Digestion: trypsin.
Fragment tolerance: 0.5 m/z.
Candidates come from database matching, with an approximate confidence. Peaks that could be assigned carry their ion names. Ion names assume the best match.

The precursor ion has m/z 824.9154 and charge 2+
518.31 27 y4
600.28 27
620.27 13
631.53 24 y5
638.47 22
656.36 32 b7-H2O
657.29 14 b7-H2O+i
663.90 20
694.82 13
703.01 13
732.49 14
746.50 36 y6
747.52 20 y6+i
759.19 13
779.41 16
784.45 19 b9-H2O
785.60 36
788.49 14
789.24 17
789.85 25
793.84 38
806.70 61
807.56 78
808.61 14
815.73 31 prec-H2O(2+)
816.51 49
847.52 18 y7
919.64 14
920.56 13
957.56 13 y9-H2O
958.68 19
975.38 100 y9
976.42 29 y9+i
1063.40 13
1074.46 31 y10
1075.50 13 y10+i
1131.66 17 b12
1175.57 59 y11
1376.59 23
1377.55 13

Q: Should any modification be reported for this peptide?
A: Modifications to report: none.

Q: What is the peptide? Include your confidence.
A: SSSVITVGATDINDNR
Confidence: secure
Other contenders: none

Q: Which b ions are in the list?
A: b12.

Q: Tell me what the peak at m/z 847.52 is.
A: At m/z 847.52 the ion is y7, which denotes the last 7 residues (TDINDNR), charge 1+.

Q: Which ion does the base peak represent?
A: Ion y9 is the peak at m/z 975.38: the last 9 residues (GATDINDNR), charge 1+.